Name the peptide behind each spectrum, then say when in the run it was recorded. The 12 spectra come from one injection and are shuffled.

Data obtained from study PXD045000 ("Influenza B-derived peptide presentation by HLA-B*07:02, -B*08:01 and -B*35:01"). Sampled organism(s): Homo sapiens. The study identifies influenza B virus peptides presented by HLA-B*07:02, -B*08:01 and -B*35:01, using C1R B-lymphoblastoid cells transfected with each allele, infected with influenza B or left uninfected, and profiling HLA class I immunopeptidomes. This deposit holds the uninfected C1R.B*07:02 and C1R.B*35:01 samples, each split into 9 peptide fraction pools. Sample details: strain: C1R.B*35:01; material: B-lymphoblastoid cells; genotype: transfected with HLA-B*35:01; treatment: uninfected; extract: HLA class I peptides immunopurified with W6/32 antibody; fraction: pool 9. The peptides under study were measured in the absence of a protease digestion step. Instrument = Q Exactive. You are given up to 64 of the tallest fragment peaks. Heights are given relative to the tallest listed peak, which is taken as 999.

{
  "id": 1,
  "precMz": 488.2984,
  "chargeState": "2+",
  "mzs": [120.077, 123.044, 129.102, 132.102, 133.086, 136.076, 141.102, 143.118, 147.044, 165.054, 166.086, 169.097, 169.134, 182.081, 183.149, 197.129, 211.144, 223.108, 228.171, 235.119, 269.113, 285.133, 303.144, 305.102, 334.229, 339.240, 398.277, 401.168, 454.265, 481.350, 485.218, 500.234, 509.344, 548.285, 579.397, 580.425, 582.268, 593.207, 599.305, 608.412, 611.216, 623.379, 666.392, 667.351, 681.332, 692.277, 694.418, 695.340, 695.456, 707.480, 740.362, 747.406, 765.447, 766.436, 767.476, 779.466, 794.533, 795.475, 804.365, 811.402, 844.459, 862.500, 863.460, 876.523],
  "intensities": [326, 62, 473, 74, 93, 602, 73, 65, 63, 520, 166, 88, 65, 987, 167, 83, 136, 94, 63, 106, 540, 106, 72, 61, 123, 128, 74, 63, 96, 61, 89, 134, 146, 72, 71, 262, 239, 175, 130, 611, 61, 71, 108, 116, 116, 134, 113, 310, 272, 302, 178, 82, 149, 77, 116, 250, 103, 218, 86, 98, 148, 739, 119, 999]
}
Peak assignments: 876.52 y8, 182.08 y1, 608.41 b6, 136.08 imm(Y), 269.11 y2, 707.48 b7, 779.47 y7, 509.34 internal PLKGI, 211.14 b4-NH3++, 339.24 internal PLK, 197.13 b2, 398.28 internal KGIV, 169.13 a2
Candidates, best first:
* VPLKGIVSY (confidence 0.99)
RT (min): 44.2

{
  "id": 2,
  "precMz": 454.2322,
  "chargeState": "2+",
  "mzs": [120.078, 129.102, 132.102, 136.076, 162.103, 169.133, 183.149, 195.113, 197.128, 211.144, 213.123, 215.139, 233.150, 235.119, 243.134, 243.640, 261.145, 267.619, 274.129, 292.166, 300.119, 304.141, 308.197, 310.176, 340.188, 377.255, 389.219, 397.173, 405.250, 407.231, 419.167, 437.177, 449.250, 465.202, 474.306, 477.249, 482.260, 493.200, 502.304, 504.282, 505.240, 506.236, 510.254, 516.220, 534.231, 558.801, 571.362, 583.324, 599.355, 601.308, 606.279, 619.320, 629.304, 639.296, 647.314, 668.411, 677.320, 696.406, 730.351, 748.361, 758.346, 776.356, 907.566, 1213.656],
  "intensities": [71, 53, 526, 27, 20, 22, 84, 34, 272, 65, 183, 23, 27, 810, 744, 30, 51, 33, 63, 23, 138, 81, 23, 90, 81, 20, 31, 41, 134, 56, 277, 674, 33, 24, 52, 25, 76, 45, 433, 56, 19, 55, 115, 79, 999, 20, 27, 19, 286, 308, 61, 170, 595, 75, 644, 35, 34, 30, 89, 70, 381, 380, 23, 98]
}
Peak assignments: 534.23 b5, 235.12 b2, 243.13 y2-H2O, 437.18 b4, 647.31 b6, 629.30 b6-H2O, 132.10 y1, 758.35 b7-H2O, 776.36 b7, 419.17 b4-H2O, 619.32 a6, 300.12 internal PSD, 510.25 internal PSDPL, 183.15 internal PL-CO, 340.19 internal PLE, 304.14 b3-H2O, 516.22 b5-H2O, 639.30 internal PSDPLE, 748.36 a7, 211.14 internal PL, 506.24 a5, 261.15 y2, 397.17 internal PSDP, 267.62 b5++
Candidates, best first:
* HPSDPLEL (confidence 0.90)
* HPSDPLEI (confidence 0.10)
I/L variants: identical fragment masses.
RT (min): 42.7

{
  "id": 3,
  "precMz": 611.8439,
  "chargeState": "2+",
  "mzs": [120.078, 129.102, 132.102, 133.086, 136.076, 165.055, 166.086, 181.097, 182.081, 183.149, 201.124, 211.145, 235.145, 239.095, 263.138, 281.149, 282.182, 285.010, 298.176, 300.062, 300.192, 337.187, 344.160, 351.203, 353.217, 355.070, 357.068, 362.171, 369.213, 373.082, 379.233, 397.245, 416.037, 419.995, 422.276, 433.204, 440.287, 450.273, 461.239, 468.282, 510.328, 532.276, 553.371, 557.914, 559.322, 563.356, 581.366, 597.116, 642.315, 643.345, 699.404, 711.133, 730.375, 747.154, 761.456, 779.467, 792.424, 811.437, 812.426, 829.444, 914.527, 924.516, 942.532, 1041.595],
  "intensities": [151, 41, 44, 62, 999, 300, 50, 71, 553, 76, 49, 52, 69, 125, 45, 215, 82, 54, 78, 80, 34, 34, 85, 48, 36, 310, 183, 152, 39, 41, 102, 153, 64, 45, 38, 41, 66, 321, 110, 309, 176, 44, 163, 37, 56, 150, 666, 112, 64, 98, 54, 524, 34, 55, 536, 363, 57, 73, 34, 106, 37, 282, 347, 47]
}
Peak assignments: 136.08 imm(Y), 581.37 b6, 182.08 y1, 761.46 b8-H2O, 779.47 b8, 942.53 b9, 450.27 b5-H2O, 468.28 b5, 924.52 b9-H2O, 281.15 y2, 510.33 internal PISVI, 553.37 a6, 397.25 internal PISV, 362.17 internal PTY, 563.36 b6-H2O, 461.24 internal PTYV, 344.16 internal PTY-H2O, 282.18 b3, 298.18 internal PIS, 183.15 internal PI-CO, 440.29 a5, 642.32 y5, 211.15 internal PI, 201.12 internal IS, 351.20 b4-H2O, 1041.60 b10, 263.14 y2-H2O, 369.21 b4, 300.19 internal ISV
Candidates, best first:
* APISVIPTYVY (confidence 0.99)
RT (min): 72.8

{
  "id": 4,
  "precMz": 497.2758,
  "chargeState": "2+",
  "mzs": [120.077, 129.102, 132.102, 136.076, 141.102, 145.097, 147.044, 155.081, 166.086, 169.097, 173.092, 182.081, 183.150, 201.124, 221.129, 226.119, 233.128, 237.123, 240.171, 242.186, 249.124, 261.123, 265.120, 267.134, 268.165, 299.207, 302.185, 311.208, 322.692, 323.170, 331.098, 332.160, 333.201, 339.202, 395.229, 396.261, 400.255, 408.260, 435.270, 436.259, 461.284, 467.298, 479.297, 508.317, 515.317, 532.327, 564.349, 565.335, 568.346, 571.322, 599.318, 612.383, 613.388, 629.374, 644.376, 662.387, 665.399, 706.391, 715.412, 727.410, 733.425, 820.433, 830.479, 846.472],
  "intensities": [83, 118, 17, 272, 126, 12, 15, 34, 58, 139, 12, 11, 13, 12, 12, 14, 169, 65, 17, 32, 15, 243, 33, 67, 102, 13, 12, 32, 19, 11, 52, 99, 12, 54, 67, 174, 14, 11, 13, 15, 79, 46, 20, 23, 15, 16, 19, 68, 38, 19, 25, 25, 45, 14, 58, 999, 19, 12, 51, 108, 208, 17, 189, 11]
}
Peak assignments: 662.39 y6, 136.08 imm(Y), 261.12 b2, 733.43 y7, 830.48 y8, 396.26 internal PGLK, 233.13 a2, 169.10 internal PA, 141.10 internal PA-CO, 727.41 b7, 268.17 internal PGL, 332.16 b3, 565.34 y5, 267.13 y2, 395.23 y3, 166.09 y1, 644.38 y6-H2O, 339.20 internal APGL, 715.41 y7-H2O, 155.08 internal PG, 242.19 internal LK, 599.32 b6, 508.32 y4, 564.35 internal PAPGLK, 322.69 y6-H2O++, 571.32 a6, 249.12 y2-H2O, 226.12 internal APG, 400.26 internal GLKT, 299.21 internal GLK, 323.17 internal PAPG
Candidates, best first:
* YPAPGLKTF (confidence 0.99)
RT (min): 44.0

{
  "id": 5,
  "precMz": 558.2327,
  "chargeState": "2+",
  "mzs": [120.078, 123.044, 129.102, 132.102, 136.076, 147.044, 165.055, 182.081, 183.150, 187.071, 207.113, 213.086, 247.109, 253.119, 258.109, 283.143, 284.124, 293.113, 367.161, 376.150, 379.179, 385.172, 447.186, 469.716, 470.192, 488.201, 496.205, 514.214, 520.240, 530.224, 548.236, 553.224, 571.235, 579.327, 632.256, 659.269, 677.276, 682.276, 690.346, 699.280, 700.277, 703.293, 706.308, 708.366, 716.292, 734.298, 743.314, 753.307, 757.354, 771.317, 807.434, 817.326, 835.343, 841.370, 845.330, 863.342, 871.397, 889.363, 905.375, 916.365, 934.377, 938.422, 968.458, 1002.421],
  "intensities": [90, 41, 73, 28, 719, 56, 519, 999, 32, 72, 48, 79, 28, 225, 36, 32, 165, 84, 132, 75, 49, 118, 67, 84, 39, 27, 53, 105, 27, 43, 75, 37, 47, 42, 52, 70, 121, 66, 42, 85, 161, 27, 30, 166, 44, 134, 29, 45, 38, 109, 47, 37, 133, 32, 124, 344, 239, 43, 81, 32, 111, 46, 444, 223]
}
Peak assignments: 182.08 y1, 136.08 imm(Y), 863.34 b8, 253.12 y2, 284.12 internal PDA, 734.30 b7, 835.34 a8, 845.33 b8-H2O, 677.28 b6, 385.17 internal PDAT, 934.38 b9, 514.21 internal PDATE, 213.09 internal PD, 376.15 b3, 548.24 b5, 187.07 internal DA, 659.27 b6-H2O, 447.19 b4, 571.24 internal PDATEG, 716.29 b7-H2O, 530.22 b5-H2O, 258.11 internal GEA, 916.37 b9-H2O, 706.31 a7, 520.24 a5
Candidates, best first:
* YPDATEGEAY (confidence 0.98)
RT (min): 40.6

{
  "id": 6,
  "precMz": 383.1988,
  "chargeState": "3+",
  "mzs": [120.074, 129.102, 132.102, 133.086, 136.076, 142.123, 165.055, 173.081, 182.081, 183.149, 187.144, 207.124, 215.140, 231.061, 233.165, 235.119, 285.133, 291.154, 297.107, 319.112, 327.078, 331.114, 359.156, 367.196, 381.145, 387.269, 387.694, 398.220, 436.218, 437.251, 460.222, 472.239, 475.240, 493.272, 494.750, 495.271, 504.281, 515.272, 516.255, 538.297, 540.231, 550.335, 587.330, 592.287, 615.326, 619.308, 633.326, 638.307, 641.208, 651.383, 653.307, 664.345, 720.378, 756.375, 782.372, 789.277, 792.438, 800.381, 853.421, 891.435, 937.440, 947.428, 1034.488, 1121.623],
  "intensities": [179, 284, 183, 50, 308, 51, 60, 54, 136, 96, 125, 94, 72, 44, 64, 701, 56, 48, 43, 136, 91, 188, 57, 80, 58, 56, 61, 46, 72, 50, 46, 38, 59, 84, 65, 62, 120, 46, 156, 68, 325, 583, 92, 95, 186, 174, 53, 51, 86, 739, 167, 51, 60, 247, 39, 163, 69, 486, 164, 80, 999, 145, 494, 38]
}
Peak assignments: 937.44 y7, 1034.49 y8, 800.38 y6, 540.23 y4, 136.08 imm(Y), 653.31 y5, 182.08 y1, 504.28 internal FIKD, 183.15 a2, 495.27 b4, 475.24 b8-NH3++, 359.16 internal KDD, 460.22 y7-H2O++, 398.22 internal HFI, 297.11 y2, 782.37 y6-H2O, 472.24 internal IKDD
Candidates, best first:
* LPHFIKDDY (confidence 0.99)
RT (min): 39.9

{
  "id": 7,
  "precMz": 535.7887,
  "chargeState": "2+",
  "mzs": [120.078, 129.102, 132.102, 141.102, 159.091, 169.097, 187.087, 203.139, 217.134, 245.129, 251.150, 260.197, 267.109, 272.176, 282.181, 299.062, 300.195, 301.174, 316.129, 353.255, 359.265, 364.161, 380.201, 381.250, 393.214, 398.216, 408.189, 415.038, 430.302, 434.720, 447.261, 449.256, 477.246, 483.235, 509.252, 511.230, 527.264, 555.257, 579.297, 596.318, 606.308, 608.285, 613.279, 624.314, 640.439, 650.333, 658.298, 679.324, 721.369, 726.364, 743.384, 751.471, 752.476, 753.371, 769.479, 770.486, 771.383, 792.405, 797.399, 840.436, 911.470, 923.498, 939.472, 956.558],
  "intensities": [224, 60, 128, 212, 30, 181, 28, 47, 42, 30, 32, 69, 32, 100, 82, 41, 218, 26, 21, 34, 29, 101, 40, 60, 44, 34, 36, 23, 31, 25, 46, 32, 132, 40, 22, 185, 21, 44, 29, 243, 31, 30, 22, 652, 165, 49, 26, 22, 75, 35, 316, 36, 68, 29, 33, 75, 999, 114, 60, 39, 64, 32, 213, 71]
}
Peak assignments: 771.38 b6, 624.31 b5, 743.38 a6, 596.32 a5, 300.20 y3, 939.47 b8, 141.10 internal PA-CO, 511.23 b4, 169.10 internal PA, 477.25 internal PEHI, 132.10 y1, 364.16 internal PEH, 282.18 y3-H2O, 721.37 internal PEHIFP, 203.14 y2, 447.26 y4, 217.13 a2, 483.24 a4, 398.22 internal HIF, 923.50 y8, 251.15 internal HI, 267.11 internal EH, 606.31 b5-H2O, 245.13 b2, 753.37 b6-H2O, 434.72 b7++, 527.26 internal EHIF
Candidates, best first:
* FPEHIFPAL (confidence 0.99)
RT (min): 64.6

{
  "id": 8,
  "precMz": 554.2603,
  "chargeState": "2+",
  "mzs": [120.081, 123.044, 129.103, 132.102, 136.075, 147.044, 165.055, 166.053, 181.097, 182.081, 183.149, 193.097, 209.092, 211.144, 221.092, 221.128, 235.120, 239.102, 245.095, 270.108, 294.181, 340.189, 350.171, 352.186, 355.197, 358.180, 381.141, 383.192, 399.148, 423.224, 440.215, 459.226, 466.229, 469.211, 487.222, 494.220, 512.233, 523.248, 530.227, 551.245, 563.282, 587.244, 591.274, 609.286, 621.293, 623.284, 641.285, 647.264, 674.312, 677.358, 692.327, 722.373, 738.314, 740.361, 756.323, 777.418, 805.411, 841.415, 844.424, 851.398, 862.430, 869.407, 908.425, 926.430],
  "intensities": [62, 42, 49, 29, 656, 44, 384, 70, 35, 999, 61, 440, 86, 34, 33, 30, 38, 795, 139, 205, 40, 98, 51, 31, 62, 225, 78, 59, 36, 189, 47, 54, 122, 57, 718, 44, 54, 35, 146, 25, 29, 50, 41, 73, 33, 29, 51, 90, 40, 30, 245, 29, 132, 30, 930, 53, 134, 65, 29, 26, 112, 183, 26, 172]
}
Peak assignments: 182.08 y1, 756.32 b7, 239.10 y2, 487.22 b4, 136.08 imm(Y), 692.33 b7-CH4SO, 358.18 b3, 270.11 internal PGD, 423.22 b4-CH4SO, 869.41 b8, 926.43 b9, 245.10 b2, 805.41 b8-CH4SO, 738.31 b7-H2O, 862.43 b9-CH4SO, 340.19 internal PIE, 609.29 internal PIEPGD, 841.42 a8, 183.15 internal PI-CO, 383.19 internal PGDI, 469.21 b4-H2O, 459.23 a4, 440.22 internal PGDIG, 294.18 b3-CH4SO, 399.15 internal EPGD, 181.10 b2-CH4SO, 211.14 internal PI, 221.09 y2-H2O, 621.29 y6, 352.19 y3, 623.28 b6-H2O, 851.40 b8-H2O, 908.43 b9-H2O
Candidates, best first:
* M[+15.9949]PIEPGDIGY (confidence 0.99)
RT (min): 52.9

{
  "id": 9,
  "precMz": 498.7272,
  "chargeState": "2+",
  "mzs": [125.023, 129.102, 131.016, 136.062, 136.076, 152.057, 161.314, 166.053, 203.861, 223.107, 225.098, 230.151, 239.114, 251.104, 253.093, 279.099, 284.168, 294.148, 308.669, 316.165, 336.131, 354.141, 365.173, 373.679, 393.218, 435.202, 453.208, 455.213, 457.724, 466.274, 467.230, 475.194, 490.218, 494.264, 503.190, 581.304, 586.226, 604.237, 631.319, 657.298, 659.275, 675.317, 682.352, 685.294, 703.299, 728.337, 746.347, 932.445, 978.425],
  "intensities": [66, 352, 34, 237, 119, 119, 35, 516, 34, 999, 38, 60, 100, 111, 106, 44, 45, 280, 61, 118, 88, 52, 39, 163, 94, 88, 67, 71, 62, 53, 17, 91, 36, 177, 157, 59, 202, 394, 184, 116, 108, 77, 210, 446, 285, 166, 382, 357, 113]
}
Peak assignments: 223.11 a2, 166.05 y1, 685.29 b6-H2O, 604.24 b5, 746.35 y6, 703.30 b6, 294.15 y2, 682.35 y6-CH4SO, 586.23 b5-H2O, 631.32 y5, 494.26 y4, 728.34 y6-H2O, 373.68 y6++, 503.19 b4, 136.08 imm(Y), 316.17 y5++, 251.10 b2, 253.09 internal DH, 239.11 internal HT, 393.22 y3, 475.19 a4, 336.13 internal DHT-H2O, 455.21 y7++, 453.21 internal DHTV, 230.15 y2-CH4SO, 466.27 internal HTVK, 354.14 internal DHT, 284.17 y5-CH4SO++, 279.10 internal YD, 225.10 internal DH-CO, 490.22 p-NH3++
Candidates, best first:
* SYDHTVKM[+15.9949] (confidence 0.99)
RT (min): 18.4

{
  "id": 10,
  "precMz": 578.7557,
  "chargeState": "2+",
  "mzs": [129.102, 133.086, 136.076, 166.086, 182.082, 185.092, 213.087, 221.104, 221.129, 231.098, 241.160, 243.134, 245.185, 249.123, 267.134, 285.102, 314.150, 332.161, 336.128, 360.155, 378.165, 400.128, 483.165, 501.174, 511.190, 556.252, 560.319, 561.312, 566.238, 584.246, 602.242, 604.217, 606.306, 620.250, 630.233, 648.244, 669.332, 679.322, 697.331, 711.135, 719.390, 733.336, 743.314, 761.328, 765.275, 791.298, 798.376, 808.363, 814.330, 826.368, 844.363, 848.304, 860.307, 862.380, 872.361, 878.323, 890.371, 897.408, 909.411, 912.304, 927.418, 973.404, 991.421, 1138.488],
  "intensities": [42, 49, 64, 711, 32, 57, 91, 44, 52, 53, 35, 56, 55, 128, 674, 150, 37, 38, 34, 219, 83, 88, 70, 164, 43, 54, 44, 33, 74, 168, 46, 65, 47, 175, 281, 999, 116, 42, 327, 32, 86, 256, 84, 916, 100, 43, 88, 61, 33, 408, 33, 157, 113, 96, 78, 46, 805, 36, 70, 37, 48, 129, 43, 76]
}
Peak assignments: 648.24 b5, 761.33 b6, 890.37 b7, 166.09 y1, 267.13 y2, 826.37 b7-CH4SO, 697.33 b6-CH4SO, 630.23 b5-H2O, 733.34 a6, 620.25 a5, 584.25 b5-CH4SO, 501.17 b4, 285.10 b2, 973.40 b8-H2O, 249.12 y2-H2O, 862.38 a7, 213.09 internal ET-H2O, 400.13 b3, 743.31 b6-H2O, 378.17 y3-H2O, 872.36 b7-H2O, 483.17 b4-H2O, 243.13 internal IE, 231.10 internal ET, 927.42 b8-CH4SO, 221.10 b2-CH4SO, 991.42 b8, 336.13 b3-CH4SO
Candidates, best first:
* HM[+15.9949]DTFIETF (confidence 0.99)
RT (min): 53.8

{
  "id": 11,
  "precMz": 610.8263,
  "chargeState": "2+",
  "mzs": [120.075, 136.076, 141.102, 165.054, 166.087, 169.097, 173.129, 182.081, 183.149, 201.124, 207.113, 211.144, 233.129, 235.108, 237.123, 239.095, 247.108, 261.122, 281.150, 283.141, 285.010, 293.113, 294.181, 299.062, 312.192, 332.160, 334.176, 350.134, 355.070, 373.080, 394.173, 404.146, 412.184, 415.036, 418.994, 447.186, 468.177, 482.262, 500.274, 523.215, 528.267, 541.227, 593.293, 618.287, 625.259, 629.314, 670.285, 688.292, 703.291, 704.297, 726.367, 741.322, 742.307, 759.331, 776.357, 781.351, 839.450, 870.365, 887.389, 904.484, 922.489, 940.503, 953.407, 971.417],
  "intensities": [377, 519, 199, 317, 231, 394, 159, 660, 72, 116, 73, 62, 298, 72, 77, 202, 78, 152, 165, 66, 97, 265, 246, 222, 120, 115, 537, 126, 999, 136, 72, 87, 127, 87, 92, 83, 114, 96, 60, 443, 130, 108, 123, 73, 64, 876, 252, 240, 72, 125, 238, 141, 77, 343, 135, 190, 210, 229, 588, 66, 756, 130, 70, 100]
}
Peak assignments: 629.31 b6, 922.49 b9-H2O, 182.08 y1, 136.08 imm(Y), 294.18 b3-H2O, 726.37 b7, 839.45 b8, 281.15 y2, 528.27 internal PISTE, 940.50 b9, 312.19 b3, 482.26 b5-H2O, 500.27 b5
Candidates, best first:
* TPISTEPITVY (confidence 0.99)
RT (min): 58.9

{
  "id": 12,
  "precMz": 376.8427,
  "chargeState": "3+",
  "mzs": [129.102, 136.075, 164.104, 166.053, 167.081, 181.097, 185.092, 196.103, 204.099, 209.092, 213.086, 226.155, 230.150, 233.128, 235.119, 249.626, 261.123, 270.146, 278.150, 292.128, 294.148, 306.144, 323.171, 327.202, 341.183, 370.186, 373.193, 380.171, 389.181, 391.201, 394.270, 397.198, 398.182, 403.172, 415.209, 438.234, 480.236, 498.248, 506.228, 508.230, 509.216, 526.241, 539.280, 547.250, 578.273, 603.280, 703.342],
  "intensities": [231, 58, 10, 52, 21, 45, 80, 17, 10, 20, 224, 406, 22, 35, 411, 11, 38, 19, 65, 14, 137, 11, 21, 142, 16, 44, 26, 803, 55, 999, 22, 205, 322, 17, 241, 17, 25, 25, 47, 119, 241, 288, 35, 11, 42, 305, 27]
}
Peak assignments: 391.20 y3, 380.17 b3-H2O, 235.12 b2, 226.16 internal PK, 398.18 b3, 603.28 y5, 526.24 b4, 509.22 b4-NH3, 213.09 internal PD, 327.20 y3-CH4SO, 294.15 y2, 508.23 b4-H2O, 185.09 internal PD-CO, 136.08 imm(Y), 389.18 internal PYQ, 166.05 y1, 506.23 y4, 370.19 a3, 261.12 internal PY, 233.13 internal PY-CO, 539.28 y5-CH4SO, 373.19 y3-H2O, 498.25 a4, 230.15 y2-CH4SO, 196.10 y3++, 438.23 internal PDPK, 341.18 internal DPK, 292.13 internal YQ, 164.10 y3-CH4SO++
Candidates, best first:
* HPYQPDPKM[+15.9949] (confidence 0.99)
RT (min): 19.2